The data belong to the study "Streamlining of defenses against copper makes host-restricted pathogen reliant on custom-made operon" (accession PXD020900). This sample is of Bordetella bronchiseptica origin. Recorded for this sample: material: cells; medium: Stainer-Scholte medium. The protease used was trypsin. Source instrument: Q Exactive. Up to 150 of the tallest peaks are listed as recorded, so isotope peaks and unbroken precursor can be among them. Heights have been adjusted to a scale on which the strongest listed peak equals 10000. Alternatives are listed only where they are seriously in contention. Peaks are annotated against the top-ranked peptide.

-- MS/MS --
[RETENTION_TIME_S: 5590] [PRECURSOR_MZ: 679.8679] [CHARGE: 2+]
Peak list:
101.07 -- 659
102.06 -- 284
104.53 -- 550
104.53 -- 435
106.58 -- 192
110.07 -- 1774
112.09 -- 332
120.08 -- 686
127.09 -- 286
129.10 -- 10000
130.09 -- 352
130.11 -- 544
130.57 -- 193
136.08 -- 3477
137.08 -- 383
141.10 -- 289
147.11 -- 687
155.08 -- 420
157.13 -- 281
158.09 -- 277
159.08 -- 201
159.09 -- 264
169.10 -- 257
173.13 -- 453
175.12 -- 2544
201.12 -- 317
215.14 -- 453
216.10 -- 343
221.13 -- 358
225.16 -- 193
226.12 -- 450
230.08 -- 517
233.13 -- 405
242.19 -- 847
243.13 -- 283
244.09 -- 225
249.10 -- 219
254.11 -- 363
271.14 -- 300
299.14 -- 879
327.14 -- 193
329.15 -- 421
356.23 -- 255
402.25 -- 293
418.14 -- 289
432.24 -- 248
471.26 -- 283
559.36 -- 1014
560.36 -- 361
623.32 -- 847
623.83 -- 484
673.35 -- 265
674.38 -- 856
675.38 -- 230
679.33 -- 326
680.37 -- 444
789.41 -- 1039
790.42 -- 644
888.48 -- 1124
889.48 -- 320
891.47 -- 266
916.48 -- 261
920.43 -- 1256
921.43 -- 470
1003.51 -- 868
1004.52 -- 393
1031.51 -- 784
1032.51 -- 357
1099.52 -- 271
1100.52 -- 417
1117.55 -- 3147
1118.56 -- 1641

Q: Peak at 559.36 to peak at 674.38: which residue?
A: Gap: 115.02 | Match: aspartate (D) | Residue mass: 115.03

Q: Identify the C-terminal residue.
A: R (arginine).

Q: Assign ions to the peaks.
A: 175.12 = y1, 559.36 = y5, 674.38 = y6, 789.41 = y7, 888.48 = y8, 1003.51 = y9, 1117.55 = y10, 623.32 = y11++, 242.19 = b2, 356.23 = b3, 471.26 = b4, 158.09 = y1-NH3, 1100.52 = y10-NH3, 225.16 = b2-NH3, 329.15 = int NDV, 112.09 = R-NH3 immonium, 560.36 = y5 M+1, 623.83 = y11++ M+1, 675.38 = y6 M+1, 790.42 = y7 M+1, 889.48 = y8 M+1, 1004.52 = y9 M+1, 1118.56 = y10 M+1

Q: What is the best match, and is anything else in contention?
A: IKNDVDDSLALR - very strong